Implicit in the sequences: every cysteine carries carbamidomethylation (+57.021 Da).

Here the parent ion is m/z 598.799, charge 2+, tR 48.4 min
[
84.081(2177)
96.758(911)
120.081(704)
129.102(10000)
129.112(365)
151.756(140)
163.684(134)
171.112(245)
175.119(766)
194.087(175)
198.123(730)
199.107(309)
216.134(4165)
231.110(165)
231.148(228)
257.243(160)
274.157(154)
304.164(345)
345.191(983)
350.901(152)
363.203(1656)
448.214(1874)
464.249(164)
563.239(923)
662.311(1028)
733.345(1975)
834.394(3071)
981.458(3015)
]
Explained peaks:
y1 175.119
y2 304.164
y4 448.214
y5 563.239
y6 662.311
y7 733.345
y8 834.394
y9 981.458
b2 216.134
b3 363.203
b4 464.249
b2-H2O 198.123
b2-NH3 199.107
b3-H2O 345.191
int. AV 171.112
immonium K-NH3 84.081
immonium F 120.081
immonium R 129.112
Possible peptides:
* SKFTAVDGSER	99%
Theoretical neutral mass: 1195.5833 Da
Bond coverage: 8 of 10
Neutral mass: 1195.583 Da
Stretches of unproven order: S1-K2, G8-S9

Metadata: Taxon: Trichoplax sp. H2. Recorded for this sample: material: whole animals. Digestion: trypsin. The instrument in this experiment was Q Exactive; ions were fragmented by HCD.